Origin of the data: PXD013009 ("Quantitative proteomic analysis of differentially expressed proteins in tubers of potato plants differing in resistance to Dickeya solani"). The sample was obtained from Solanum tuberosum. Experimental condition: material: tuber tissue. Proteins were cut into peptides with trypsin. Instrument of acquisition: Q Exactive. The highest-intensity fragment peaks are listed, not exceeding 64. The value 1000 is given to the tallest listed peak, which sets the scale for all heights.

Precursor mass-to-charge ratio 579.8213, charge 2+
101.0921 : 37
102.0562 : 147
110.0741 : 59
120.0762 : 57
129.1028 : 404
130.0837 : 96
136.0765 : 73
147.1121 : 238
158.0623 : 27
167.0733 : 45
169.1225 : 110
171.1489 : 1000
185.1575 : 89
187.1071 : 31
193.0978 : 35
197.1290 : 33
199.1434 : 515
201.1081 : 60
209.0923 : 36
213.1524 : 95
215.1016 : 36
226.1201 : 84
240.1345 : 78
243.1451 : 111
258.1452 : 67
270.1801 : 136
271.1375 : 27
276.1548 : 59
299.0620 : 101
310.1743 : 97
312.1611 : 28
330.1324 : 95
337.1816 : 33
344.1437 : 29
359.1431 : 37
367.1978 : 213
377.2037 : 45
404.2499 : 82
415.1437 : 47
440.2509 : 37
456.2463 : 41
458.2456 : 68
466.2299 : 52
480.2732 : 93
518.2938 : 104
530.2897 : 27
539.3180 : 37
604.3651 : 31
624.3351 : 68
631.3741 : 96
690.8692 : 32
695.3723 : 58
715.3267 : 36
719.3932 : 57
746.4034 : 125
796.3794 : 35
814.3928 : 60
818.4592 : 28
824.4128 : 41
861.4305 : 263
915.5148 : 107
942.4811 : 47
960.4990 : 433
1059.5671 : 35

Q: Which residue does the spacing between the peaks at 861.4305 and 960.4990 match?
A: Here the gap is 99.0685, a match for valine (V) with its residue mass of 99.0684.

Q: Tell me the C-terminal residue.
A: The residue is lysine (K).

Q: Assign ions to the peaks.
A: [(102.0562, "immonium E"), (129.1028, "y1-H2O"), (130.0837, "y1-NH3"), (147.1121, "y1"), (171.1489, "a2"), (187.1071, "internal-VD-CO"), (199.1434, "b2"), (215.1016, "internal-VD"), (243.1451, "internal-NK"), (258.1452, "y2-H2O"), (276.1548, "y2"), (344.1437, "internal-DDI"), (404.2499, "y3"), (518.2938, "y4"), (530.2897, "y9^2"), (631.3741, "y5"), (746.4034, "y6"), (861.4305, "y7"), (942.4811, "y8-H2O"), (960.4990, "y8"), (1059.5671, "y9")]

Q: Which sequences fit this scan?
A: VVVDDINKEK
Assignment confidence: 99%

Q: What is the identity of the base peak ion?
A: m/z 171.1489: a2, the first 2 residues (VV), charge 1+, minus CO.